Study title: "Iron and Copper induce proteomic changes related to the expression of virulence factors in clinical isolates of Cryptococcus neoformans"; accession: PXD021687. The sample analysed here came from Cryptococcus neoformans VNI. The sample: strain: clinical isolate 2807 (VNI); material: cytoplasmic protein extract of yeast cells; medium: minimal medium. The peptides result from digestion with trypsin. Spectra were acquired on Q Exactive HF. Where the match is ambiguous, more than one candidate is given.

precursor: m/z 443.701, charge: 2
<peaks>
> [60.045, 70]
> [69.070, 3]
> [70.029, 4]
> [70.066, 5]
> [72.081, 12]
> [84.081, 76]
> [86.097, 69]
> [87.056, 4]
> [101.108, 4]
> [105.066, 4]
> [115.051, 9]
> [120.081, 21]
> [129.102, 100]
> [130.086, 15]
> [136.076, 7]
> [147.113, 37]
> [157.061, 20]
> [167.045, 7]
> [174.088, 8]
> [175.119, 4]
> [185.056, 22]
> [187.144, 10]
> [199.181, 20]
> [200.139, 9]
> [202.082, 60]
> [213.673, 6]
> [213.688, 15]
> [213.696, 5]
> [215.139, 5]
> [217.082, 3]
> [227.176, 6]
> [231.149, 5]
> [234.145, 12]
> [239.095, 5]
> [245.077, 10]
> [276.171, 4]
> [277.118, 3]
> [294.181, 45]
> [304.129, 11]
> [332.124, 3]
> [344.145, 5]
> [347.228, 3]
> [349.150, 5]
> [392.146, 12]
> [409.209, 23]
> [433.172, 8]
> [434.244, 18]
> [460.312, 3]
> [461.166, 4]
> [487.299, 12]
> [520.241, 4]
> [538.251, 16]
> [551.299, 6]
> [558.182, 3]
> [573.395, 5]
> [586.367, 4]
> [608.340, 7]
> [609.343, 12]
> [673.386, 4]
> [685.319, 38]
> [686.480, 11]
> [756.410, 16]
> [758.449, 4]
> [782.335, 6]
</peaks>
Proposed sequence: SNFEDFK
Certainty: near certain
Molecular formula: C40H55N9O14; Theoretical neutral mass: 885.3868 Da; Bond coverage: 5 of 6; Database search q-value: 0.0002; Protein: Oxidoreductase (CNAG_03983, J9VH48); Position in protein: 266-272; Protein's organism: Cryptococcus neoformans; Observed mass: 885.387 Da
Annotated peaks: 147.113: y(1), 294.181: y(2), 409.209: y(3), 538.251: y(4), 685.319: y(5), 202.082: b(2), 349.150: b(3), 129.102: y(1)-H2O, 130.086: y(1)-NH3, 276.171: y(2)-H2O, 520.241: y(4)-H2O, 782.335: y(6)-NH3, 185.056: b(2)-NH3, 332.124: b(3)-NH3, 461.166: b(4)-NH3, 60.045: a(1), 174.088: a(2), 392.146: int. FED, 84.081: K-NH3 immonium, 87.056: N immonium, 101.108: K immonium, 120.081: F immonium